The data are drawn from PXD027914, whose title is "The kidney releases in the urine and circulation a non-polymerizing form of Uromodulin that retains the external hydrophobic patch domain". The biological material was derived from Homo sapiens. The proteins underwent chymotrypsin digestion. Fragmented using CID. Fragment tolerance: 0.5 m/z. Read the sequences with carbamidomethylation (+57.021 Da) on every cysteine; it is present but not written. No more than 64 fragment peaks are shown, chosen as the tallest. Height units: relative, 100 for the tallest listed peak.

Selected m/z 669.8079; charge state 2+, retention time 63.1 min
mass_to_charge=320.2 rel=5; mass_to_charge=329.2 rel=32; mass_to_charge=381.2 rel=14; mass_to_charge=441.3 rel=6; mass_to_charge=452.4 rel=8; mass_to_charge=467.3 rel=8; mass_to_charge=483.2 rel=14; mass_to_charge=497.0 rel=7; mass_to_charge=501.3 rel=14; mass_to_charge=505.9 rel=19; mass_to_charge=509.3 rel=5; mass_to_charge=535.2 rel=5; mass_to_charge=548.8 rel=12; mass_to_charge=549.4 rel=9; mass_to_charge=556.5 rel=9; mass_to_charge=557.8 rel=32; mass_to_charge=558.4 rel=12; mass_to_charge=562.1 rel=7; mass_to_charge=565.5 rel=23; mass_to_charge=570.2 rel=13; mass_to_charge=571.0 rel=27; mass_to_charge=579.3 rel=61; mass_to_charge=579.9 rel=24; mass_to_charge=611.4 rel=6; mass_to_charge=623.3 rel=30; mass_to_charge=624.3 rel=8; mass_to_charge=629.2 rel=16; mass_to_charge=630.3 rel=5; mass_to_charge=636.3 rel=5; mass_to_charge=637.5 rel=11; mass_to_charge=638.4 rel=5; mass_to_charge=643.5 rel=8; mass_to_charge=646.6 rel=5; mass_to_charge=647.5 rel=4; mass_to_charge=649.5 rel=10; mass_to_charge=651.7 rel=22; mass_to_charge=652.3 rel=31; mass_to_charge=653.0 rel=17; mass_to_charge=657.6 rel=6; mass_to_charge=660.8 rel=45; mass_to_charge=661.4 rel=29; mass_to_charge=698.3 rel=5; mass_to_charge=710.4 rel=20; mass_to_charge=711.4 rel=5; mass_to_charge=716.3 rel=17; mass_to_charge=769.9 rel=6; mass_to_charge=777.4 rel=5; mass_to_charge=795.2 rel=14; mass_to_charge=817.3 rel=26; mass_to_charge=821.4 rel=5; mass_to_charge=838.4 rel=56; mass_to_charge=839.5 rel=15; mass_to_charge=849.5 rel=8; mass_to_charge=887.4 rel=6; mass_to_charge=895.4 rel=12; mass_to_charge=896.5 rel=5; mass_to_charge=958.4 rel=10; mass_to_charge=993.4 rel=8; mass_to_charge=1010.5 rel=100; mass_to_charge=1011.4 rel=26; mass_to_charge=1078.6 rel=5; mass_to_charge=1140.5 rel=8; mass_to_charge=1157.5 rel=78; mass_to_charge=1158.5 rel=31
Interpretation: [-17.0265]-QIRAGNSQGDFY (confidence 99%)
Formula: C58H83N17O20 | Calculated monoisotopic mass: 1337.6000 Da | Mass error: +0.9 ppm | Share of listed intensity explained: 66% | Cleavages seen: 10 of 11 | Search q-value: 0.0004 | Protein: EGF-containing fibulin-like extracellular matrix protein 2 (EFEMP2, O95967) | Species: Homo sapiens | Neutral mass: 1337.601 Da | Order not fixed by the main ion series: Q1-I2
Matched peaks:
mass_to_charge=320.2 rel=5 annotation=unassigned; mass_to_charge=329.2 rel=32 annotation=y2; mass_to_charge=381.2 rel=14 annotation=b3; mass_to_charge=441.3 rel=6 annotation=unassigned; mass_to_charge=452.4 rel=8 annotation=b4; mass_to_charge=467.3 rel=8 annotation=unassigned; mass_to_charge=483.2 rel=14 annotation=y4-H2O; mass_to_charge=497.0 rel=7 annotation=unassigned; mass_to_charge=501.3 rel=14 annotation=y4; mass_to_charge=505.9 rel=19 annotation=b10++; mass_to_charge=509.3 rel=5 annotation=b5; mass_to_charge=535.2 rel=5 annotation=unassigned; mass_to_charge=548.8 rel=12 annotation=y10-H2O++; mass_to_charge=549.4 rel=9 annotation=unassigned; mass_to_charge=556.5 rel=9 annotation=unassigned; mass_to_charge=557.8 rel=32 annotation=y10++; mass_to_charge=558.4 rel=12 annotation=unassigned; mass_to_charge=562.1 rel=7 annotation=unassigned; mass_to_charge=565.5 rel=23 annotation=unassigned; mass_to_charge=570.2 rel=13 annotation=unassigned; mass_to_charge=571.0 rel=27 annotation=unassigned; mass_to_charge=579.3 rel=61 annotation=b11++; mass_to_charge=579.9 rel=24 annotation=unassigned; mass_to_charge=611.4 rel=6 annotation=unassigned; mass_to_charge=623.3 rel=30 annotation=b6; mass_to_charge=624.3 rel=8 annotation=b6 M+1; mass_to_charge=629.2 rel=16 annotation=y5; mass_to_charge=630.3 rel=5 annotation=y5 M+1; mass_to_charge=636.3 rel=5 annotation=unassigned; mass_to_charge=637.5 rel=11 annotation=unassigned; mass_to_charge=638.4 rel=5 annotation=unassigned; mass_to_charge=643.5 rel=8 annotation=unassigned; mass_to_charge=646.6 rel=5 annotation=unassigned; mass_to_charge=647.5 rel=4 annotation=unassigned; mass_to_charge=649.5 rel=10 annotation=unassigned; mass_to_charge=651.7 rel=22 annotation=unassigned; mass_to_charge=652.3 rel=31 annotation=unassigned; mass_to_charge=653.0 rel=17 annotation=unassigned; mass_to_charge=657.6 rel=6 annotation=unassigned; mass_to_charge=660.8 rel=45 annotation=p-H2O++; mass_to_charge=661.4 rel=29 annotation=unassigned; mass_to_charge=698.3 rel=5 annotation=y6-H2O; mass_to_charge=710.4 rel=20 annotation=b7; mass_to_charge=711.4 rel=5 annotation=b7 M+1; mass_to_charge=716.3 rel=17 annotation=y6; mass_to_charge=769.9 rel=6 annotation=unassigned; mass_to_charge=777.4 rel=5 annotation=unassigned; mass_to_charge=795.2 rel=14 annotation=unassigned; mass_to_charge=817.3 rel=26 annotation=unassigned; mass_to_charge=821.4 rel=5 annotation=b8-NH3; mass_to_charge=838.4 rel=56 annotation=b8; mass_to_charge=839.5 rel=15 annotation=b8 M+1; mass_to_charge=849.5 rel=8 annotation=unassigned; mass_to_charge=887.4 rel=6 annotation=y8; mass_to_charge=895.4 rel=12 annotation=b9; mass_to_charge=896.5 rel=5 annotation=b9 M+1; mass_to_charge=958.4 rel=10 annotation=y9; mass_to_charge=993.4 rel=8 annotation=b10-NH3; mass_to_charge=1010.5 rel=100 annotation=b10; mass_to_charge=1011.4 rel=26 annotation=b10 M+1; mass_to_charge=1078.6 rel=5 annotation=unassigned; mass_to_charge=1140.5 rel=8 annotation=b11-NH3; mass_to_charge=1157.5 rel=78 annotation=b11; mass_to_charge=1158.5 rel=31 annotation=b11 M+1